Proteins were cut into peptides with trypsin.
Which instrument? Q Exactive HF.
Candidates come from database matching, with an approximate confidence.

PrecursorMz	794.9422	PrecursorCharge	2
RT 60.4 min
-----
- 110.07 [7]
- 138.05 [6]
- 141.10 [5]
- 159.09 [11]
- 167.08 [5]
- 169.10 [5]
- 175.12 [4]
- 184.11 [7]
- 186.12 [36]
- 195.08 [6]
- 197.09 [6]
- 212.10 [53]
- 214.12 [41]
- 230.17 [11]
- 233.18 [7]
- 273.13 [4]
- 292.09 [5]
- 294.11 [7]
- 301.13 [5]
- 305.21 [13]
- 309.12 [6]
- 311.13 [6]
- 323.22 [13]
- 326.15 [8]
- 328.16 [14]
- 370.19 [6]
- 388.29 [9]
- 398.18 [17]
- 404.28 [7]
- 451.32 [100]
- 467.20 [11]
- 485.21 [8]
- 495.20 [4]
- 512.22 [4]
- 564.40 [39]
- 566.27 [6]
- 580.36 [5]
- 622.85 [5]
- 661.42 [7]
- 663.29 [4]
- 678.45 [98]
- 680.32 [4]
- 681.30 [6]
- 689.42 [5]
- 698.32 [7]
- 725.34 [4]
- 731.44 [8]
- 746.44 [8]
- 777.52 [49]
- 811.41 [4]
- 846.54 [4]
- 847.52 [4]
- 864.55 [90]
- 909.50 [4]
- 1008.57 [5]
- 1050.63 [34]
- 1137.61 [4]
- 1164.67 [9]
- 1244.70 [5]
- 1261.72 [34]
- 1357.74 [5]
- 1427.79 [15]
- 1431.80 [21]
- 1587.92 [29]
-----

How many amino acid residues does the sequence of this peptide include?
11 residues in total.

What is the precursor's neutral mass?
1587.870 Da, where the mass equals 2 times (m/z − 1.00728).

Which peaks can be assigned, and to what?
y1 +K[TMTpro]: 451.32
y2 +I: 564.40
y3 +N: 678.45
y4 +V: 777.52
y5 +S: 864.55
y6 +W: 1050.63
y7 +N: 1164.67
y8 +P: 1261.72
b2 +NV: 214.12
b3 +N: 328.16
b6 +PNW: 725.34
y3-NH3: 661.42
y5-H2O: 846.54
y5-NH3: 847.52
y8-NH3: 1244.70
y8-NH3^2: 622.85
y9-H2O: 1357.74
b2-NH3: 197.09
b3-NH3: 311.13
a2: 186.12
int(NP-CO): 184.11
int(NP): 212.10
int(NW-CO): 273.13
int(NW): 301.13
int(NPN): 326.15
int(PNW): 398.18
int(PNWS): 485.21
int(NPNW): 512.22
int(PNWSVN): 698.32
imm. W: 159.09
tag ion: 305.21

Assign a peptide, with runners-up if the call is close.
  NVNPNWSVNIK[TMTpro] (confident)

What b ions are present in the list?
b2, b3 and b6.

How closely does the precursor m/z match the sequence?
Calc. m/z 794.9420, error +0.3 ppm.

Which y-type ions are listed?
y1, y2, y3, y4, y5, y6, y7 and y8.